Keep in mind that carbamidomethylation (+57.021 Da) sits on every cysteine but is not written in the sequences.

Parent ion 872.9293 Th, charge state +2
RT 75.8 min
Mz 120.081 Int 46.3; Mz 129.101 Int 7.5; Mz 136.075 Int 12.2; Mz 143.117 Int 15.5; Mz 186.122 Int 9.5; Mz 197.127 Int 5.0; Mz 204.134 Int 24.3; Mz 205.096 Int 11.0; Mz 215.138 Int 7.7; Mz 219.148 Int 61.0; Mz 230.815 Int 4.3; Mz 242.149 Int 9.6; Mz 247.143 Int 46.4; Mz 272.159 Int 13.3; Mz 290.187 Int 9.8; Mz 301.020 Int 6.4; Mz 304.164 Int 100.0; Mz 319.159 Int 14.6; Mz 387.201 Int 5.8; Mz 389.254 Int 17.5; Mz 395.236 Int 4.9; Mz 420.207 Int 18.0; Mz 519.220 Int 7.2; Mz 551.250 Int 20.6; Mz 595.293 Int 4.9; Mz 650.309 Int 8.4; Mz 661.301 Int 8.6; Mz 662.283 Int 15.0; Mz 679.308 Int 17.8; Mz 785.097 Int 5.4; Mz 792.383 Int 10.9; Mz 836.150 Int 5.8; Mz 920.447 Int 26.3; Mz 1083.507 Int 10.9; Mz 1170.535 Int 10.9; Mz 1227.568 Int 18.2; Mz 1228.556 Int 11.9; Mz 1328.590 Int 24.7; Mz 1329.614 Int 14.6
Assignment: VFGITGSYGAIQMTDGK (confidence 99%)
Modified residues: none
Elemental formula: C77H121N19O25S
Calculated mass: 1743.8502 Da
Mass error: -3.5 ppm
Intensity explained: 78%
Backbone bonds with an ion: 12 of 16
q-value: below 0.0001
Source protein: YhdP central domain-containing protein (NITMOv2_3250, A0A0K2GFA7)
Species: Nitrospira moscoviensis
Order not fixed by the main ion series: V1-F2, I4-T5, G9-A10, G16-K17
Ions assigned:
immonium F	120.081
y1-H2O	129.101
immonium Y	136.075
y2-H2O	186.122
int(IT-H2O)	197.127
y2	204.134
int(FG)	205.096
int(IT)	215.138
a2	219.148
int(IQ)	242.149
b2	247.143
int(GIT)	272.159
b3	304.164
y3	319.159
y4	420.207
y5	551.250
y6-H2O	661.301
y6-NH3	662.283
y6	679.308
y7	792.383
y9	920.447
y10	1083.507
y11	1170.535
y12	1227.568

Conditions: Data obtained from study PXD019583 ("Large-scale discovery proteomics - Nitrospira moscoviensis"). The sample was sourced from Nitrospira moscoviensis. Recorded for this sample: run type: fraction series; strain: M-1; genome: NZ_CP011801.1; material: cells; medium: NOB mineral salts medium with nitrite; setting: membrane bioreactor, steady state; extract: soluble protein fraction, high pH reversed-phase fractionated; fraction: high pH fraction 8. Protein cleavage by trypsin. Instrument for these spectra: Q Exactive.